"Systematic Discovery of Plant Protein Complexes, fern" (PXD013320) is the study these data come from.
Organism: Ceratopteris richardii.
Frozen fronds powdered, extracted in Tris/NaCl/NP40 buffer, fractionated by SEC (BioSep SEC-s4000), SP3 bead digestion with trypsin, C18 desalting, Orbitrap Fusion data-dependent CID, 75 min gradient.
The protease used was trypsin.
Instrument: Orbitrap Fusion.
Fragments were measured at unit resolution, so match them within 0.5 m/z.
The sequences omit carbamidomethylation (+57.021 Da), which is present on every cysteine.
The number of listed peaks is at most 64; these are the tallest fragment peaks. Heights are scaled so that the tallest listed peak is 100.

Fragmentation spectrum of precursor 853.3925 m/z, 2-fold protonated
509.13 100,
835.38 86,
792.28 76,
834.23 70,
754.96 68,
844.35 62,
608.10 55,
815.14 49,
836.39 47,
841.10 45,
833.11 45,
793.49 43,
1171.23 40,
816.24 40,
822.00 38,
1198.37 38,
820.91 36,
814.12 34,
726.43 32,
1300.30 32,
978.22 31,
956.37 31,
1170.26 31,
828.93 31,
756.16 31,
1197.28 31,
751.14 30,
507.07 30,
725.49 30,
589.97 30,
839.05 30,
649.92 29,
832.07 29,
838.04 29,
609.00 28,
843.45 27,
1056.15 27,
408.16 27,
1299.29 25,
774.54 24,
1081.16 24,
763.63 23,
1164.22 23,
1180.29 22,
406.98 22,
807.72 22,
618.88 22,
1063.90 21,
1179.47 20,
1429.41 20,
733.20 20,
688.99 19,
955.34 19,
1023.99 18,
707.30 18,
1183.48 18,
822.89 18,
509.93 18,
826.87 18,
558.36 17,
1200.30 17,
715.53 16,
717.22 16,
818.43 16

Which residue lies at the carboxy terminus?
Lysine, i.e. K.

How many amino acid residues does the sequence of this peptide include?
It contains 14 residues.

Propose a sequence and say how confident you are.
YNEENTVTFVTM[+15.9949]NK
P(correct): 0.99
Next best: none found

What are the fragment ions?
406.98 b3; 408.16 y3; 509.13 y4; 509.93 y4 isotope; 608.10 y5; 609.00 y5 isotope; 649.92 b5; 733.20 b6-H2O; 751.14 b6; 754.96 y6; 832.07 b7-H2O; 844.35 parent-H2O++; 955.34 y8; 1056.15 y9; 1081.16 b9-NH3; 1170.26 y10; 1180.29 b10-NH3; 1197.28 b10; 1299.29 y11

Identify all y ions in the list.
y3, y4, y5, y6, y8, y9, y10 and y11.

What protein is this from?
Elongation factor 1-gamma (KP509_09G069500, A0A8T2U3M3), residues 326 to 339.